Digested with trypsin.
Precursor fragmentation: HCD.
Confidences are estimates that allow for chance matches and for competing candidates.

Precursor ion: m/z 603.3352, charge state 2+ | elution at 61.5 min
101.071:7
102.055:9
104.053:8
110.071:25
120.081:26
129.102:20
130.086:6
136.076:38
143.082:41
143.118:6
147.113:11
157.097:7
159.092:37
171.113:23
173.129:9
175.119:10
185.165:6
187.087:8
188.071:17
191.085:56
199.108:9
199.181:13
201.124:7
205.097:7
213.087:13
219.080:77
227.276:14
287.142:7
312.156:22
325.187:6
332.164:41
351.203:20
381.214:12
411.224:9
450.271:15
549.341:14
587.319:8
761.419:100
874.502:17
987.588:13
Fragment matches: immonium M (104.053), immonium F (120.081), y1-H2O (129.102), y1-NH3 (130.086), y1 (147.113), VG internal (157.097), a2 (191.085), GF internal (205.097), PD internal (213.087), b2 (219.080), PDV internal (312.156), b3 (332.164), y3 (351.203), y7++ (381.214), PDVV internal (411.224), y4 (450.271), y5 (549.341), y7 (761.419), y8 (874.502), y9 (987.588)
Peptide call: SMLIPDVVGFK
Certainty: 99%
Backbone bonds with an ion: 7 of 10
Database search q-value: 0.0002
Neutral mass: 1204.656 Da
Termini: one end was not made by the enzyme
Residues whose order the peaks leave open: S1-M2, P5-D6, G9-F10